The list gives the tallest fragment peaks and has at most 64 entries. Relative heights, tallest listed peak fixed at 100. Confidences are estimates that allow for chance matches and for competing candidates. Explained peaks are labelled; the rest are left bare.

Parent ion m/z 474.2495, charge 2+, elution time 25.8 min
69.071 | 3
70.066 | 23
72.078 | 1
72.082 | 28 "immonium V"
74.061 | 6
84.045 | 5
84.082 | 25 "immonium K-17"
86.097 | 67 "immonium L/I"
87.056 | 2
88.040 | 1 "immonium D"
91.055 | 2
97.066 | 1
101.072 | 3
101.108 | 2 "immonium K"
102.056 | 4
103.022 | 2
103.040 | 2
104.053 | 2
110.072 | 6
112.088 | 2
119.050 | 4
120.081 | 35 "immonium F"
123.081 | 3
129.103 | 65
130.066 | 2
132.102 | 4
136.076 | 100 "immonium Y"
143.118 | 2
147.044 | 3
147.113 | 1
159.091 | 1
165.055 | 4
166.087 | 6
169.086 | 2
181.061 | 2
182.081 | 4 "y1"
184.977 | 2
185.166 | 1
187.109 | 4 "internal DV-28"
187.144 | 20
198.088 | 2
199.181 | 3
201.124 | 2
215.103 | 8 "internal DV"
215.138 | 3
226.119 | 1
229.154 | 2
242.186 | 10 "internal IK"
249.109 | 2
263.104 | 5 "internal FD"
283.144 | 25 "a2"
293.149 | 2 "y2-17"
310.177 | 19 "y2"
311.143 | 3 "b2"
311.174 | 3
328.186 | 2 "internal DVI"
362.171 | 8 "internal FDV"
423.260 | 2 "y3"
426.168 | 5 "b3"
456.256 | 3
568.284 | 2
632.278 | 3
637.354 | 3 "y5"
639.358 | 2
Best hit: YFDVIKY 98%
Modified residues: none | Molecular formula: C48H66N8O12 | Calculated mass: 946.4800 Da | Explained intensity: 63% | Bond coverage: 5 of 6 | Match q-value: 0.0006 | Organism: Nitrospira moscoviensis | Order not shown by the fragments: Y1-F2

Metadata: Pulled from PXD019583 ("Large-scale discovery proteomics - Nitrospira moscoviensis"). Sample origin: Nitrospira moscoviensis. Sample conditions: strain: M-1; genome: NZ_CP011801.1; material: cells; medium: NOB mineral salts medium with nitrite; setting: membrane bioreactor, steady state; extract: membrane protein fraction (DDM solubilised). Peptides were generated by digestion with chymotrypsin. Mass spectrometer: Q Exactive.